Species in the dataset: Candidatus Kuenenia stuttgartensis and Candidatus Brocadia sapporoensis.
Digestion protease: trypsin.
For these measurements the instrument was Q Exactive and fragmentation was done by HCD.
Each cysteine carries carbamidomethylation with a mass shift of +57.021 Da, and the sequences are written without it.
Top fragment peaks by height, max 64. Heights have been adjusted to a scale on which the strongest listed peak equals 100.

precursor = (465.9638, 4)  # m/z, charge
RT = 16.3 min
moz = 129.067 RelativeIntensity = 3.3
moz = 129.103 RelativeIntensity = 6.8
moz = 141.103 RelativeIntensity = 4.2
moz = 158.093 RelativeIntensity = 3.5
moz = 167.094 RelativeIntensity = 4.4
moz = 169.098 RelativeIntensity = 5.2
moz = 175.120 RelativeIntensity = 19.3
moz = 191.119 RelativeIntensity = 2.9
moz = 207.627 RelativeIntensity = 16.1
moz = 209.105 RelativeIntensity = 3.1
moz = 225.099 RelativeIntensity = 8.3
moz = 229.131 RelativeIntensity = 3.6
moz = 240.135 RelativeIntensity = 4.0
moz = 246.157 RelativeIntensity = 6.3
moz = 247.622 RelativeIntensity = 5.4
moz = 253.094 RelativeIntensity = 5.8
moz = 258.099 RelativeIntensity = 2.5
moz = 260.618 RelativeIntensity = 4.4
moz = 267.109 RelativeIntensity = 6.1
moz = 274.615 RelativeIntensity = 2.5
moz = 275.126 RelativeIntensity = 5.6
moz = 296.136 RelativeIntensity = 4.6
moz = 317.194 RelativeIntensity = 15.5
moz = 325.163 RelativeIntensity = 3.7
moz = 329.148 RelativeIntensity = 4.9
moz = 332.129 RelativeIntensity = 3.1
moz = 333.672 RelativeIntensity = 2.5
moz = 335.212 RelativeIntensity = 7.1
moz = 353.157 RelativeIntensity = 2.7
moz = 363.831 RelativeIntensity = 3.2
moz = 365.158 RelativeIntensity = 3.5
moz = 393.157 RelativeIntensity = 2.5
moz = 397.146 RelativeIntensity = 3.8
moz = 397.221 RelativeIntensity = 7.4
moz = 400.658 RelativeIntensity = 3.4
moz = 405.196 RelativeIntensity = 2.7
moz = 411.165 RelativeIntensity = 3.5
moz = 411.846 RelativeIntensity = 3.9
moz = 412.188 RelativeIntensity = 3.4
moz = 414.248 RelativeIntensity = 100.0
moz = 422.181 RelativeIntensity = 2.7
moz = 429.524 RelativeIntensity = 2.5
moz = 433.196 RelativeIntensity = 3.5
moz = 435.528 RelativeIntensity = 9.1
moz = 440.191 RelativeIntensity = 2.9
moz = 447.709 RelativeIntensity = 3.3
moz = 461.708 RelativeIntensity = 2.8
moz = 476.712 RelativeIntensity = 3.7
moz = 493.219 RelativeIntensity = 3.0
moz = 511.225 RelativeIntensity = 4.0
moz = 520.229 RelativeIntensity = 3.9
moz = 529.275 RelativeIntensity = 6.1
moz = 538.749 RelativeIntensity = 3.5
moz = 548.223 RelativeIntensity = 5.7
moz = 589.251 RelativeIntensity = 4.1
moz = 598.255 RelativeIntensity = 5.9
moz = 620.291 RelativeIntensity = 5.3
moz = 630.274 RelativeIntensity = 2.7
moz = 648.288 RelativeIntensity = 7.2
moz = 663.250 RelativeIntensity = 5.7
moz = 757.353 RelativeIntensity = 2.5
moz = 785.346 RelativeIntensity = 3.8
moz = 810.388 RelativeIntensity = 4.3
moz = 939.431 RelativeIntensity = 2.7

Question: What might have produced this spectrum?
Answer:
#1 AGSHSAHHHESGHDPAAR, 99%

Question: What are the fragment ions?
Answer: 129.07 = b2, 141.10 = int(PA-CO), 158.09 = y1-NH3, 169.10 = int(PA), 175.12 = y1, 207.63 = y4(2+), 209.11 = int(AH), 225.10 = int(SH), 229.13 = y2-NH3, 240.14 = int(PAA), 246.16 = y2, 253.09 = int(HD), 267.11 = int(HE), 275.13 = int(HH), 296.14 = int(HSA), 317.19 = y3, 325.16 = a4, 333.67 = y6(2+), 353.16 = b4, 397.15 = int(SGHD), 397.22 = y4-NH3, 411.17 = int(HESG), 412.19 = y15(4+), 414.25 = y4, 422.18 = b5-H2O, 433.20 = int(HSAH), 440.19 = b5, 461.71 = b9(2+), 493.22 = b6-H2O, 511.23 = b6, 529.28 = y5, 538.75 = y10(2+), 589.25 = b12-H2O(2+), 598.26 = b12(2+), 620.29 = a7, 630.27 = b7-H2O, 648.29 = b7, 757.35 = a8, 785.35 = b8, 810.39 = y8, 939.43 = y9